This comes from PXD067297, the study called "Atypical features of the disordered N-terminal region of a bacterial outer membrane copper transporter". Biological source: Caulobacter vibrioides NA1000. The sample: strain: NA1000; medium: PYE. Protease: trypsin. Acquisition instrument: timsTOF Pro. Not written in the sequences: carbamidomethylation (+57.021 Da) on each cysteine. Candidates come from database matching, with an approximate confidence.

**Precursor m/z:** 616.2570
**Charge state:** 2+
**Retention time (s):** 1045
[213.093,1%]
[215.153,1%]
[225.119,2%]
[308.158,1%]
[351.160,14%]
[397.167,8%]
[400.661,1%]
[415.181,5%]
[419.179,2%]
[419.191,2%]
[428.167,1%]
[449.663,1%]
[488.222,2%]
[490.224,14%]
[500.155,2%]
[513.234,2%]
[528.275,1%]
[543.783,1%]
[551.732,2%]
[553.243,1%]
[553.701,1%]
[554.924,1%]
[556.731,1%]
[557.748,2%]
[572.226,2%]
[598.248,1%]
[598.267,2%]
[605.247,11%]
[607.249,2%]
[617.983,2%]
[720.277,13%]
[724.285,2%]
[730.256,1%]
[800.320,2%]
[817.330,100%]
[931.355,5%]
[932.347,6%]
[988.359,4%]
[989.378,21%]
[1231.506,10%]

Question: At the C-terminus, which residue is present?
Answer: E, glutamate.

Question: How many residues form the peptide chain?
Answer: Peptide length = 11 residues.

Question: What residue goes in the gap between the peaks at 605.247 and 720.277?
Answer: The spacing of 115.030 matches aspartate (D), whose residue mass is 115.027.

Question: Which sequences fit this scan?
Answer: ELGDPDDARDE
Match probability: 0.99

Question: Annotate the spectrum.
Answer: 817.330 = y7, 989.378 = y9, 490.224 = y4, 720.277 = y6, 605.247 = y5, 1231.506 = prec, 397.167 = b4-18, 932.347 = y8, 415.181 = b4, 419.191 = y3, 607.249 = prec-18^2, 551.732 = y10^2

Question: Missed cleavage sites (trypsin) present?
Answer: missed=1; after R9.

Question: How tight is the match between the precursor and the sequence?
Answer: Since the calculated m/z is 616.2573, the error works out to -0.5 ppm.